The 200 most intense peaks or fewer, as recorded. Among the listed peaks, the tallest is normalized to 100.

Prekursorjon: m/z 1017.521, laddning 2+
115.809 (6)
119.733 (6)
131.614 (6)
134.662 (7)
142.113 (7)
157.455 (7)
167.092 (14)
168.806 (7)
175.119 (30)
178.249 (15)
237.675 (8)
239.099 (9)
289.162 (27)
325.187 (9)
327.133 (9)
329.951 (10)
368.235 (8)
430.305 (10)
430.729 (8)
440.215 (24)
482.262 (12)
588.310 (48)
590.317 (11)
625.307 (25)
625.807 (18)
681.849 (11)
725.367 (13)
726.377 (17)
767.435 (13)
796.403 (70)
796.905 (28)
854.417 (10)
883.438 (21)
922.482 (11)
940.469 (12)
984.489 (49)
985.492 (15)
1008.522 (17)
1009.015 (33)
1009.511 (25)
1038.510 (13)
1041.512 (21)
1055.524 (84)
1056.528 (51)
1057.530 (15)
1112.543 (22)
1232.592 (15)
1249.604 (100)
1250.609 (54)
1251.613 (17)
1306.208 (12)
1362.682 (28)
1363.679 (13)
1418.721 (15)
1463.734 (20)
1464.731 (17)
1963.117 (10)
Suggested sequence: LTLDGATIH(+57.02)ATSAHGLENR
Match confidence: moderate, 65%
What each peak is:
* 175.119 = y1
* 289.162 = y2
* 482.262 = b5-H2O
* 588.310 = y5
* 625.307 = y11++
* 625.807 = y11++ isotope
* 681.849 = y12++
* 725.367 = y6
* 767.435 = b8-H2O
* 796.403 = y7
* 883.438 = y8
* 984.489 = y9
* 985.492 = y9 isotope
* 1008.522 = precursor-H2O++
* 1009.015 = precursor-NH3++
* 1009.511 = precursor-NH3++ isotope
* 1055.524 = y10
* 1056.528 = y10 isotope
* 1057.530 = y10 2nd isotope
* 1249.604 = y11
* 1250.609 = y11 isotope
* 1251.613 = y11 2nd isotope
* 1362.682 = y12
* 1363.679 = y12 isotope
* 1463.734 = y13
* 1464.731 = y13 isotope

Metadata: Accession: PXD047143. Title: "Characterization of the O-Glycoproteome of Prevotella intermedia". Taxonomy: Prevotella intermedia ATCC 25611 = DSM 20706. The digest was prepared with trypsin. Instrument of acquisition: Orbitrap Fusion Lumos.